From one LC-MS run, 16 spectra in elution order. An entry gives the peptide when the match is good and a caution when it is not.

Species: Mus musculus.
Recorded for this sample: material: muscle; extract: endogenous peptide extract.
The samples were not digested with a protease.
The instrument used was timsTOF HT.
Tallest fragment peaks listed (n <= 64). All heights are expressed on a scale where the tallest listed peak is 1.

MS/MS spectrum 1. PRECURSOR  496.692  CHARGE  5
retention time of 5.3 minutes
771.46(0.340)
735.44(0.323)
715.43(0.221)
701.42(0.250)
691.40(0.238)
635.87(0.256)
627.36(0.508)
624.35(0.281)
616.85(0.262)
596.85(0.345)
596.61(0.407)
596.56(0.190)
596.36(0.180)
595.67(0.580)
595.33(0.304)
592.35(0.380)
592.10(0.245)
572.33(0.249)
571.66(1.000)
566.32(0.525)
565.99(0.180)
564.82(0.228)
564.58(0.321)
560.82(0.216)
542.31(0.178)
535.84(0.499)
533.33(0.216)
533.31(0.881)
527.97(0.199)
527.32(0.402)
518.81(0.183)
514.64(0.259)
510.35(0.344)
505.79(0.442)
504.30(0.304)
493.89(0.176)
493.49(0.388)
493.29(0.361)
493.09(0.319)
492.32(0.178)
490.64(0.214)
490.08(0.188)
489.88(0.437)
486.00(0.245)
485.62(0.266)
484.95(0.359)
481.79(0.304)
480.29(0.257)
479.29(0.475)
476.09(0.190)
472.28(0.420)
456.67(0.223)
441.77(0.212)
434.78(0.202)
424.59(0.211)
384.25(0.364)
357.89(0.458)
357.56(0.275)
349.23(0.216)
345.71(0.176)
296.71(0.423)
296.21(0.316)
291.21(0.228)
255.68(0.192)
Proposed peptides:
1. PKRKVSADGAAKAEPKRRSARLS (prob. 90%)
What each peak is: 571.66 (y16+++) | 627.36 (y11-NH3++) | 535.84 (y9++) | 505.79 (b10++) | 527.32 (y9-NH3++) | 493.49 (parent-NH3^5 M+1) | 384.25 (b7++) | 493.29 (parent-NH3^5) | 510.35 (b4) | 735.44 (y13++) | 493.09 (parent-H2O^5) | 296.21 (b5-H2O++) | 595.33 (y17+++) | 624.35 (y18+++) | 357.56 (y9+++) | 635.87 (y11++) | 691.40 (y12-NH3++) | 255.68 (b4++) | 596.36 (b12-H2O++)

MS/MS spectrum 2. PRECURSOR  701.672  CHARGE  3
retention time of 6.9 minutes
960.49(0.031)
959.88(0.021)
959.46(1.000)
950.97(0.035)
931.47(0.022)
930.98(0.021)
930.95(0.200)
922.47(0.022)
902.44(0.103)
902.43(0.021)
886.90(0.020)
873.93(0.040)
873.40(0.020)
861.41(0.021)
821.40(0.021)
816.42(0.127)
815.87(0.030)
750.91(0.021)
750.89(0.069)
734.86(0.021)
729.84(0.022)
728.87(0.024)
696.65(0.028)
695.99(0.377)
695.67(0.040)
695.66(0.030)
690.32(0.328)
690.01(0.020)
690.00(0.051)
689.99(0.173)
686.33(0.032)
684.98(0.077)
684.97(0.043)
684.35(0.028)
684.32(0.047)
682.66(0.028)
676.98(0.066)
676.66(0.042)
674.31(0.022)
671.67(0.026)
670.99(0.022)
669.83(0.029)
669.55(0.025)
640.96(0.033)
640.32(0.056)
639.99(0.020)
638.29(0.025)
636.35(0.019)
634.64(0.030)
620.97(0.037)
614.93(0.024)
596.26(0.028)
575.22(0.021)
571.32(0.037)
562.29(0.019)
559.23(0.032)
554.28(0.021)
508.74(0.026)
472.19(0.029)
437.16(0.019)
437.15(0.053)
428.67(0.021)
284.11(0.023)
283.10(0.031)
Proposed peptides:
1. GQGGGDMTQTRVSQEHTSVK (prob. 90%)
What each peak is: 959.46 (y18++) | 695.99 (parent-NH3+++) | 930.95 (y17++) | 816.42 (y14++) | 902.44 (y16++) | 750.89 (y13++) | 873.93 (y15++) | 620.97 (y17+++) | 571.32 (y5) | 283.10 (b4-NH3) | 695.66 (parent-H2O+++) | 682.66 (y19+++) | 638.29 (b13++)

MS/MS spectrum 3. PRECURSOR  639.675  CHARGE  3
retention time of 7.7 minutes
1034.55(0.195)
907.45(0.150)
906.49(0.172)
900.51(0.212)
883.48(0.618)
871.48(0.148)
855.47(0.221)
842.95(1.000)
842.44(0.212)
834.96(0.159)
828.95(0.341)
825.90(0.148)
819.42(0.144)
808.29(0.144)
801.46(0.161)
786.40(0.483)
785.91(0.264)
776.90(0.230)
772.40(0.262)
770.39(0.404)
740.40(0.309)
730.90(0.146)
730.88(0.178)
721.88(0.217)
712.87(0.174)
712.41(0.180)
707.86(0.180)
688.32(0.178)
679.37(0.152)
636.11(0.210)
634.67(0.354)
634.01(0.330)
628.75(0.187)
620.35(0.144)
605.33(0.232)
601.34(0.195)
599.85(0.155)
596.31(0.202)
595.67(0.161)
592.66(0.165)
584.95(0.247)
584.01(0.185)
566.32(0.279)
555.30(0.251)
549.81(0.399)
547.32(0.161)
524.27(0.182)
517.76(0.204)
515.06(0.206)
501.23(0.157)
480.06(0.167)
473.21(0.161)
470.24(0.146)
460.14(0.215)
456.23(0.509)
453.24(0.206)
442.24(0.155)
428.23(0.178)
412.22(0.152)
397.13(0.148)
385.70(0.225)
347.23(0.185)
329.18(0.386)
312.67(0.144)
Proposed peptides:
1. RNGQVSQLKSQESQIKS (prob. 99%)
What each peak is: 883.48 (b8) | 456.23 (b4) | 770.39 (b7) | 549.81 (b10++) | 634.01 (parent-NH3+++) | 785.91 (b14++) | 555.30 (b5) | 605.33 (b11-NH3++) | 776.90 (b14-H2O++) | 385.70 (b7++) | 721.88 (b13++) | 842.44 (b15++) | 1034.55 (y9) | 347.23 (y3) | 712.87 (b13-H2O++) | 906.49 (b16++) | 442.24 (b8++) | 312.67 (b6-H2O++) | 819.42 (y7)

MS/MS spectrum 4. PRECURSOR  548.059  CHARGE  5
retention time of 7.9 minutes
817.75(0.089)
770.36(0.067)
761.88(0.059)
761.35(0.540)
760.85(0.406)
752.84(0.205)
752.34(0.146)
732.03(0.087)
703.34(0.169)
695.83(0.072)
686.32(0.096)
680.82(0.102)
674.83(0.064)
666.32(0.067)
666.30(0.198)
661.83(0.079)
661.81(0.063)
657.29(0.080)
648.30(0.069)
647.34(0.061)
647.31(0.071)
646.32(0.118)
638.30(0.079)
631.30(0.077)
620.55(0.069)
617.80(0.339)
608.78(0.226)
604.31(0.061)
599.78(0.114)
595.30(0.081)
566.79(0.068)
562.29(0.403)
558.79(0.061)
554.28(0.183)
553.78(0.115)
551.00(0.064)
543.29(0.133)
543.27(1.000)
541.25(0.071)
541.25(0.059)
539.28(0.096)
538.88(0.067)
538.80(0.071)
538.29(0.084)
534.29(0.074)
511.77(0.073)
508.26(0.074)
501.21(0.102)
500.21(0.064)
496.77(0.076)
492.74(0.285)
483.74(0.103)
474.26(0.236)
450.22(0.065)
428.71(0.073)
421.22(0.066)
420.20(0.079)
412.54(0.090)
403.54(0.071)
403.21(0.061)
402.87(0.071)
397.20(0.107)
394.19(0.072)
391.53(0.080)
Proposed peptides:
1. MQSQRRVYGQGGGDMTQTRVSQEH (prob. 90%)
What each peak is: 543.27 (y9++) | 761.35 (b14++ M+1) | 760.85 (b14++) | 617.80 (b10++) | 492.74 (y8++) | 608.78 (y10++) | 752.84 (b14-NH3++ M+1) | 666.30 (y11++) | 703.34 (b13++) | 752.34 (b14-NH3++) | 646.32 (b11++) | 553.78 (b9++) | 599.78 (y10-H2O++) | 483.74 (y8-H2O++) | 657.29 (y11-H2O++) | 631.30 (b5) | 428.71 (y7++) | 666.32 (b12-NH3++) | 450.22 (b12+++) | 674.83 (b12++) | 500.21 (y4)

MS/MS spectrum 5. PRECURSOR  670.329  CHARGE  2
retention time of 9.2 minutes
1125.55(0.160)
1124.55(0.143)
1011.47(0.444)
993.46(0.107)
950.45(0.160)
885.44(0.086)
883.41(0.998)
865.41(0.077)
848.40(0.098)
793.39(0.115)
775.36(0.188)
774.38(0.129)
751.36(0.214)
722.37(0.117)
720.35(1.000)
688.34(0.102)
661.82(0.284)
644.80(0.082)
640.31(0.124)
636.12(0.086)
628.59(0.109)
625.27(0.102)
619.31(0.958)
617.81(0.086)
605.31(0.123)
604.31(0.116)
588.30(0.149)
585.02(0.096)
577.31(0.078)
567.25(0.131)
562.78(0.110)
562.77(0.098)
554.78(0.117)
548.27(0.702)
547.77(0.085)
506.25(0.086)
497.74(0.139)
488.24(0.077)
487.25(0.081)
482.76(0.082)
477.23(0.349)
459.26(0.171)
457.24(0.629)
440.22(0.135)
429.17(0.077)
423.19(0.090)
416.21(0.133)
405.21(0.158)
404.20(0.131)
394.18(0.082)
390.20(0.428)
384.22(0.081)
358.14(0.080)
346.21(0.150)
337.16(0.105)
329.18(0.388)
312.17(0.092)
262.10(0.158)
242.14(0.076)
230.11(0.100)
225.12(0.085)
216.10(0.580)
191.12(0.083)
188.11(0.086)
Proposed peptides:
1. SQLQYTAASKEN (prob. 99%)
What each peak is: 720.35 (y7) | 883.41 (y8) | 619.31 (y6) | 548.27 (y5) | 457.24 (b4) | 216.10 (b2) | 1011.47 (y9) | 390.20 (y3) | 329.18 (b3) | 477.23 (y4) | 661.82 (parent-NH3++) | 775.36 (b7-NH3) | 950.45 (b9) | 1125.55 (y10 M+1) | 262.10 (y2) | 405.21 (int. LQY) | 1124.55 (y10) | 440.22 (b4-NH3) | 416.21 (int. ASKE) | 774.38 (b7-H2O) | 604.31 (b11++) | 562.78 (y10++) | 993.46 (y9-H2O) | 230.11 (int. AAS) | 506.25 (y9++) | 617.81 (y11-H2O++) | 865.41 (y8-H2O)

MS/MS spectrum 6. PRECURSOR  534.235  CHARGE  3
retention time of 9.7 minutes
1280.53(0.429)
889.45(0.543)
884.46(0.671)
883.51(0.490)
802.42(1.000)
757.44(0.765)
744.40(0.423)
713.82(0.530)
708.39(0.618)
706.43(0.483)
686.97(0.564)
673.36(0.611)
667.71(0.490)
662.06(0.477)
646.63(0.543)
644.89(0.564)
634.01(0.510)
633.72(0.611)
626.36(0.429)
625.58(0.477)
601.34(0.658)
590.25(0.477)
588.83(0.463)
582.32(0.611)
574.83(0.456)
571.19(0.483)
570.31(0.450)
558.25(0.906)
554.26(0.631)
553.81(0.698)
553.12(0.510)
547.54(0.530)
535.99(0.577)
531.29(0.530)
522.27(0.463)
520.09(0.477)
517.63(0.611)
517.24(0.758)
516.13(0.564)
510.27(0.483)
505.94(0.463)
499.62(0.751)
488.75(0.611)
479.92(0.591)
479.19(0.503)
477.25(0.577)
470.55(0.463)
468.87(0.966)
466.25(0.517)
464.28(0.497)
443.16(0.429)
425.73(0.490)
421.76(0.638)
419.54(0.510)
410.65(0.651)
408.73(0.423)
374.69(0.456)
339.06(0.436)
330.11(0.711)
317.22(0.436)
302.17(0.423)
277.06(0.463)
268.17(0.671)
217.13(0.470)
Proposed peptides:
1. SSSSEM(ox)SSSGGHFGLK (prob. 90%)
What each peak is: 802.42 (y8) | 601.34 (y5) | 488.75 (y10++) | 889.45 (y9) | 713.82 (y14++) | 464.28 (y4) | 317.22 (y3)

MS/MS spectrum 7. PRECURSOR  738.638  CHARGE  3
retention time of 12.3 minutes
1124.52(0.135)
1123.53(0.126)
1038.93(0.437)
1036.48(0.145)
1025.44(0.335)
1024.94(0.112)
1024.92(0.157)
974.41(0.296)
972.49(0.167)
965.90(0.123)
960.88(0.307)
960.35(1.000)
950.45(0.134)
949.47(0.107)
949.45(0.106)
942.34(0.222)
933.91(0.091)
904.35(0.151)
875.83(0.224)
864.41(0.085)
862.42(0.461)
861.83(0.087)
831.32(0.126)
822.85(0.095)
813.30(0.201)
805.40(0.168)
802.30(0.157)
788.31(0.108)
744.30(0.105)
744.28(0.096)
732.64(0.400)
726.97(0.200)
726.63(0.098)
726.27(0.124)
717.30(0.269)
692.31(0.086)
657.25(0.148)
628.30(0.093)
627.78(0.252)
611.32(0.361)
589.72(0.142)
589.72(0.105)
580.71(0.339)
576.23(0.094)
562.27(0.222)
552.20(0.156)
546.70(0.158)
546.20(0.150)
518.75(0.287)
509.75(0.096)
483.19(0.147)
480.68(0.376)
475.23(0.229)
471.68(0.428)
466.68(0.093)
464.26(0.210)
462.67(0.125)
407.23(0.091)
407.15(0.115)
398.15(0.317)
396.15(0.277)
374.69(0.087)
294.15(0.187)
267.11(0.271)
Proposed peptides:
1. HEESSSSSEMSSSGGHFGLKM(ox) (prob. 99%)
What each peak is: 960.35 (b9) | 862.42 (y8) | 1038.93 (y20++) | 471.68 (b9-H2O++) | 732.64 (parent-H2O+++) | 480.68 (b9++) | 611.32 (y5) | 580.71 (b11-H2O++) | 960.88 (b19++) | 974.41 (y19++) | 518.75 (y10++) | 396.15 (b3) | 267.11 (b2) | 717.30 (parent-CH4SO+++) | 627.78 (y12++) | 475.23 (y9++) | 875.83 (b17++) | 562.27 (y11++) | 942.34 (b9-H2O) | 464.26 (y4) | 813.30 (b8-H2O) | 294.15 (y2) | 805.40 (y7) | 972.49 (y10-CH4SO) | 546.70 (b10++ M+1) | 802.30 (b16++) | 552.20 (b5-H2O) | 904.35 (b18++) | 546.20 (b10++) | 657.25 (b6) | 483.19 (b4) | 1036.48 (y10) | 1124.52 (y11 M+1) | 1123.53 (y11) | 831.32 (b8) | 726.27 (b7-H2O) | 965.90 (y19-NH3++) | 407.15 (b8-H2O++) | 1024.94 (b20++) | 949.45 (y9) | 589.72 (b11++) | 509.75 (y10-H2O++) | 744.28 (b7) | 822.85 (y16++) | 407.23 (y3) | 374.69 (y6++) | 692.31 (y13++)

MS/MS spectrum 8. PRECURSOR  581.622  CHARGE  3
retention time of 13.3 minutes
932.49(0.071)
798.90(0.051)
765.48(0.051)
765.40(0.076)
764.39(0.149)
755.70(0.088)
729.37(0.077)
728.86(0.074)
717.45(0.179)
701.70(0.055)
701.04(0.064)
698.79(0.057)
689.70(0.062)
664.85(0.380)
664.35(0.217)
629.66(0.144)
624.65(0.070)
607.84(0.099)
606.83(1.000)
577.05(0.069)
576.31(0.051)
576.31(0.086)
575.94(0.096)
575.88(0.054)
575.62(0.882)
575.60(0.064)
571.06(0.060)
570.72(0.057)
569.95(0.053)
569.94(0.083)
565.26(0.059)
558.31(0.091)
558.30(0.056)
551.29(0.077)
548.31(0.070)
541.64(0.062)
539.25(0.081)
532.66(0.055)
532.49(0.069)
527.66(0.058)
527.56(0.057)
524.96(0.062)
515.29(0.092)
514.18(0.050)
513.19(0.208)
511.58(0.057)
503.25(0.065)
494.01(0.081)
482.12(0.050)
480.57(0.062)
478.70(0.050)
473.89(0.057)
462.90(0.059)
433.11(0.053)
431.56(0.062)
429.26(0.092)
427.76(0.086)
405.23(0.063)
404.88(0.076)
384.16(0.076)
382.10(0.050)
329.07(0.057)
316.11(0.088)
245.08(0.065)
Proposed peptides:
1. QSAEDPSSSHMGIKIR (prob. 90%)
What each peak is: 606.83 (y11++) | 575.62 (parent-H2O+++) | 664.35 (y12++) | 513.19 (b5-H2O) | 717.45 (y6) | 764.39 (y14++) | 575.94 (parent-NH3+++) | 427.76 (y7++) | 729.37 (y13++ M+1) | 728.86 (y13++) | 245.08 (int. ED) | 570.72 (b11-NH3++) | 558.30 (y10++) | 798.90 (y15-H2O++) | 514.18 (b5-NH3)

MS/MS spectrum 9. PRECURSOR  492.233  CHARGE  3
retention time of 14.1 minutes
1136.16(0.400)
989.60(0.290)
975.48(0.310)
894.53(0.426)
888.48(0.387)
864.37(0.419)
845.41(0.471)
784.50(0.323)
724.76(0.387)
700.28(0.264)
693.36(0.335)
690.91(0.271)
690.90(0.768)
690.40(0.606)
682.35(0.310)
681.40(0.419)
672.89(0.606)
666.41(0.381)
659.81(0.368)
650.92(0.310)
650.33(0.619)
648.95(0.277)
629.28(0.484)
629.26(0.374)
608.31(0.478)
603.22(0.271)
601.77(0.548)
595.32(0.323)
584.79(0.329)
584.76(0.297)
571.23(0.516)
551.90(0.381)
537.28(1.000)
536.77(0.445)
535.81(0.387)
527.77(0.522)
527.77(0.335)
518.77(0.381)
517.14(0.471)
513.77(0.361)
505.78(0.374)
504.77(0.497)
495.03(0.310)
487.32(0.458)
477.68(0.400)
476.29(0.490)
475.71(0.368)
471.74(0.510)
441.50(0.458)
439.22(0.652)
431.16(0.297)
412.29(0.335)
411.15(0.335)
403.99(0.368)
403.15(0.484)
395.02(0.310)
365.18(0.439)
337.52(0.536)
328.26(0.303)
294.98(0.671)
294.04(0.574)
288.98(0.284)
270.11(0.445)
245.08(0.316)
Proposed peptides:
1. SAEDPSSSHM(ox)GIKI (prob. 60%)
What each peak is: 504.77 (y10-CH4SO++) | 403.15 (b4) | 270.11 (b3-H2O) | 536.77 (y10++) | 888.48 (y8) | 412.29 (y4-H2O) | 527.77 (y10-H2O++) | 975.48 (y9)

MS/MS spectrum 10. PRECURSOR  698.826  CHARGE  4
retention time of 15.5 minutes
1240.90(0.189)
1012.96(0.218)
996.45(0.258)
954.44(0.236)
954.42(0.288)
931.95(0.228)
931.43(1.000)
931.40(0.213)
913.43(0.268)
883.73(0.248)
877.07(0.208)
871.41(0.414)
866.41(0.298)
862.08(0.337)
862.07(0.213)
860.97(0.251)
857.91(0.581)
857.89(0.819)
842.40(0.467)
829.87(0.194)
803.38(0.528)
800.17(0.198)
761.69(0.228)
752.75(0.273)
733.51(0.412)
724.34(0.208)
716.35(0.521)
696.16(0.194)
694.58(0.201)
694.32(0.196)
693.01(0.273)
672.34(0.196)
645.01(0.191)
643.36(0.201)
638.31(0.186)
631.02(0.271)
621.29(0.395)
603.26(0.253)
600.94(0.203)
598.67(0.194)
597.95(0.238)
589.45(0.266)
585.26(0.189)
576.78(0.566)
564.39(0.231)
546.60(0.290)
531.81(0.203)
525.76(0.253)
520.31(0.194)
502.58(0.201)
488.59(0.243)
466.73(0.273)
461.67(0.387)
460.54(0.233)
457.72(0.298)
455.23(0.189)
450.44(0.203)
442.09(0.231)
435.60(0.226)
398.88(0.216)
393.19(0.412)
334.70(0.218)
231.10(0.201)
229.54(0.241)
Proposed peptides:
1. KTEEDLSQFGQQRQYGQERSQSY (prob. 90%)
What each peak is: 931.43 (b8) | 857.89 (y14++) | 803.38 (b7) | 716.35 (b6) | 393.19 (b7-H2O++) | 621.29 (y15+++) | 954.42 (y8) | 913.43 (b8-H2O) | 603.26 (b5) | 694.32 (parent-H2O++++) | 585.26 (b5-H2O)

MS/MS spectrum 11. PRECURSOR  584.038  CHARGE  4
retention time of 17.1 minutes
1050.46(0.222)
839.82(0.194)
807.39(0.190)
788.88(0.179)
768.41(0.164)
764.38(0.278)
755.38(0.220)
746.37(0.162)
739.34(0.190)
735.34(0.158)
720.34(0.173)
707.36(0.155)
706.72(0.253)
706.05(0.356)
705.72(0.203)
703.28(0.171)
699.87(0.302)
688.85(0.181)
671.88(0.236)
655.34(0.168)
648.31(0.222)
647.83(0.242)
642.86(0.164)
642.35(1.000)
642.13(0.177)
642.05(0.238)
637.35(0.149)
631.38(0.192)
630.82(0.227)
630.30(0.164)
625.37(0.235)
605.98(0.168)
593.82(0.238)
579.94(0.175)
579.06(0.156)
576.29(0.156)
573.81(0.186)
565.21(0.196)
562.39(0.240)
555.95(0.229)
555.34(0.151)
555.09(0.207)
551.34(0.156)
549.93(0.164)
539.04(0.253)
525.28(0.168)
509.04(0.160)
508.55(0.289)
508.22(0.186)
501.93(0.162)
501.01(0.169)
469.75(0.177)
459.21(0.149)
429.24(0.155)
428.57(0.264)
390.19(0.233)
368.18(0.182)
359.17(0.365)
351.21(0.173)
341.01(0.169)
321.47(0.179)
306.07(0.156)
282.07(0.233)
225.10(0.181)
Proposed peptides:
1. ERFSQSAEDPSSSHMGIKIRA (prob. 90%)
What each peak is: 642.35 (y12++) | 359.17 (b6-H2O++) | 699.87 (y13++) | 764.38 (y14++) | 428.57 (y12+++) | 593.82 (y11++) | 648.31 (b5) | 1050.46 (b9) | 755.38 (y14-H2O++) | 630.30 (b5-H2O) | 735.34 (b6) | 459.21 (b8-H2O++)

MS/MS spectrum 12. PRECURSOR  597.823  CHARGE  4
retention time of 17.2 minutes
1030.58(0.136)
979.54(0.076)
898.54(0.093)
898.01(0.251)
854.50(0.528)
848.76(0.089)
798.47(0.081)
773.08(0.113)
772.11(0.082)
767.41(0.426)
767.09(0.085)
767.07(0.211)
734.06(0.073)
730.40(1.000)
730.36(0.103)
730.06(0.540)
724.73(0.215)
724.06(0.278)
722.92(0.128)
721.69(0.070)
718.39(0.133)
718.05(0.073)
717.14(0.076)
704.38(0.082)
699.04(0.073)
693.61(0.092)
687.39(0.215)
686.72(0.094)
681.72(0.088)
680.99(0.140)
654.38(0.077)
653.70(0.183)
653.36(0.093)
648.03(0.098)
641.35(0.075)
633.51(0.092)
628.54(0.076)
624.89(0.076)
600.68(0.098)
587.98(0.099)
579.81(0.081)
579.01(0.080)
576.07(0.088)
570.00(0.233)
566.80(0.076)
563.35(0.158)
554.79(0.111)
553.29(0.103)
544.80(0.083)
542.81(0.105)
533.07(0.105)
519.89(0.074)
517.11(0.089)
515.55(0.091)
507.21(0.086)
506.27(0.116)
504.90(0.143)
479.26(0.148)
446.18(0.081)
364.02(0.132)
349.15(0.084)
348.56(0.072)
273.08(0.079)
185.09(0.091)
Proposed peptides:
1. AEETYSPKVFRPKHTRISEL (prob. 90%)
What each peak is: 730.40 (y18+++ M+1) | 730.06 (y18+++) | 854.50 (y14++) | 767.41 (b13++) | 898.01 (y15++) | 570.00 (y14+++) | 653.70 (y16+++ M+1) | 773.08 (y19+++) | 653.36 (y16+++) | 979.54 (y16++)

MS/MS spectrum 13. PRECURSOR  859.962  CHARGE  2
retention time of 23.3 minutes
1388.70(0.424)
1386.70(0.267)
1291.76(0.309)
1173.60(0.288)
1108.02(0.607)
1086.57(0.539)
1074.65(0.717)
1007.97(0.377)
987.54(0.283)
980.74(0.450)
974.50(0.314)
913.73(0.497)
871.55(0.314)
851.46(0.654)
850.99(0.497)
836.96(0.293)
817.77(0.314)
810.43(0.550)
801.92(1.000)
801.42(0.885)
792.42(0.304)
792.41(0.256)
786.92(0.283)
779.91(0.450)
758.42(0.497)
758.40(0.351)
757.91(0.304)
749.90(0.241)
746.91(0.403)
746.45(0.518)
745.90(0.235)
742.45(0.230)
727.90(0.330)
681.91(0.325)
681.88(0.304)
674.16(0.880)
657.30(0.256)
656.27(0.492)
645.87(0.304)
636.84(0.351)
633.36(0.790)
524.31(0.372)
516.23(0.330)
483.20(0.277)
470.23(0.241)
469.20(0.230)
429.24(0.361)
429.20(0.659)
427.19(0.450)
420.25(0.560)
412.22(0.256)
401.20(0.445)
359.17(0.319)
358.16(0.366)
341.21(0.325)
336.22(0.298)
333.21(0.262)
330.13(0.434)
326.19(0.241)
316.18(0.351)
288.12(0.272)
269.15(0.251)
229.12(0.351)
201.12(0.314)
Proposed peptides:
1. VEEASELSKLNVSKSV (prob. 99%)
What each peak is: 801.92 (y15-NH3++) | 801.42 (b15++) | 633.36 (y6) | 1074.65 (y10) | 429.20 (b4) | 851.46 (parent-NH3++) | 420.25 (y4) | 810.43 (y15++) | 1086.57 (b10) | 746.45 (y7) | 758.42 (b14++ M+1) | 401.20 (a4) | 330.13 (int. EEA) | 358.16 (b3) | 429.24 (int. NVSK) | 316.18 (y3-NH3) | 516.23 (b5) | 201.12 (a2) | 645.87 (y12++) | 757.91 (b14++) | 792.42 (b15-H2O++) | 288.12 (int. EAS) | 1386.70 (b13) | 333.21 (y3) | 745.90 (y14++)

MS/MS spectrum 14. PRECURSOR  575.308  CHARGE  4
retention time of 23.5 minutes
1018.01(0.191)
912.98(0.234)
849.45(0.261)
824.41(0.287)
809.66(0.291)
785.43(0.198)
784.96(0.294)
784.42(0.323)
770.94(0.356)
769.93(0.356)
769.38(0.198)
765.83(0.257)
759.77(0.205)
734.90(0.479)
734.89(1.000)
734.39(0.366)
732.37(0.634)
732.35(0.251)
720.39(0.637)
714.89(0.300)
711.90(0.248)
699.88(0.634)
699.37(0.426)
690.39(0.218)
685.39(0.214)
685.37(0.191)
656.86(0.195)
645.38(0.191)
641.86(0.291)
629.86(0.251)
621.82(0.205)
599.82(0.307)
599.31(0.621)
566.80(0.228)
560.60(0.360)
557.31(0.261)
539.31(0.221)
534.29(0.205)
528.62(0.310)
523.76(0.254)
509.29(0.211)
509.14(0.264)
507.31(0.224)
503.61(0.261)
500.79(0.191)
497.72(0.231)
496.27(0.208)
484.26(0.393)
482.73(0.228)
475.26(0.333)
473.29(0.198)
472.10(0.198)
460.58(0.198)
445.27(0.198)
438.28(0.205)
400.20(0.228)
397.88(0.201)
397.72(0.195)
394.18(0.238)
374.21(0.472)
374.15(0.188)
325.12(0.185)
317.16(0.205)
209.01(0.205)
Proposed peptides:
1. AVDMARVREPAISAVEQTAQR (prob. 60%)
What each peak is: 732.37 (y6) | 734.90 (b14++ M+1) | 374.21 (y3) | 734.39 (b14++) | 475.26 (y4)

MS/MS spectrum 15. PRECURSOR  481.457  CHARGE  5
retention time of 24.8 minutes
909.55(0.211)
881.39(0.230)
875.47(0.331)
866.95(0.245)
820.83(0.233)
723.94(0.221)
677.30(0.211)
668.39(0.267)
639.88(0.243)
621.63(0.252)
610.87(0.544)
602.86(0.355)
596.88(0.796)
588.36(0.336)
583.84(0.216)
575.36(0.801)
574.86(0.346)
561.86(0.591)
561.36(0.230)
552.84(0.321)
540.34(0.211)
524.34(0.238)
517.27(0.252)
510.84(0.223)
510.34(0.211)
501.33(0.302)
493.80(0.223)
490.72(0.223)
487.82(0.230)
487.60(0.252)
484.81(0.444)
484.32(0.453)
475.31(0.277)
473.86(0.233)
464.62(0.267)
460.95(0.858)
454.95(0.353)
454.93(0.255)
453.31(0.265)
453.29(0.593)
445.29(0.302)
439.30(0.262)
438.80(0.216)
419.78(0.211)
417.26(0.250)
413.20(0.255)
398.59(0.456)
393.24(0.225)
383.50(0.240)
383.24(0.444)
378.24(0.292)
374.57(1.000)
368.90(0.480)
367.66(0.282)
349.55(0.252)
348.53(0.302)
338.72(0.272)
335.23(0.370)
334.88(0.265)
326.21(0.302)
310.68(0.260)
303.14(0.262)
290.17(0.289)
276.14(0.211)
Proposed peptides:
1. HLRIRTKPFAWGDGNHTLFH (prob. 90%)
What each peak is: 575.36 (b9++) | 453.29 (b7++) | 610.87 (b10++) | 875.47 (b15++) | 338.72 (b5++) | 334.88 (b8+++) | 303.14 (y2) | 413.20 (y7++) | 517.27 (y4) | 866.95 (b15-NH3++) | 490.72 (y9-NH3++)

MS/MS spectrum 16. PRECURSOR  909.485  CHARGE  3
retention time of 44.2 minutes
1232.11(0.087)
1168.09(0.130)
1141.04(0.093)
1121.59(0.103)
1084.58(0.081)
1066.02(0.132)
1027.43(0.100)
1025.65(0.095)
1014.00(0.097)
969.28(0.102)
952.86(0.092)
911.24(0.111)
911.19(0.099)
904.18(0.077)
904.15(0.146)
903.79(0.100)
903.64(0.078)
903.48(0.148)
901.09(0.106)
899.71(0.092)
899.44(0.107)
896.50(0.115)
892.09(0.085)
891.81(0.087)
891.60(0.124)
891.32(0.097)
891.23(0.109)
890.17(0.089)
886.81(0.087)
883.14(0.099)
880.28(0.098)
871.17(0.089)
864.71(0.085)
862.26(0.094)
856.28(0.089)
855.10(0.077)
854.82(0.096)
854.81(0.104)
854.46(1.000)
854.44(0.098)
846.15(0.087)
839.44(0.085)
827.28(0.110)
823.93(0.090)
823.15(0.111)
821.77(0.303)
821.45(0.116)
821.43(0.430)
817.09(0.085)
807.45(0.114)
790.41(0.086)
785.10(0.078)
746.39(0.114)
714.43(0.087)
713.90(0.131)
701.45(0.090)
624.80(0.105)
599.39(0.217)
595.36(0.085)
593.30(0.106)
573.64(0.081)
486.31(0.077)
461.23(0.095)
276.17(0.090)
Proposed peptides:
1. PLFKLTGQGKQIDDAMRSFAEKVF (prob. 60%)
What each peak is: 599.39 (b5) | 903.48 (parent-H2O+++) | 713.90 (b13++) | 593.30 (y10++) | 1014.00 (y18++) | 790.41 (y21+++) | 839.44 (y22+++) | 486.31 (b4)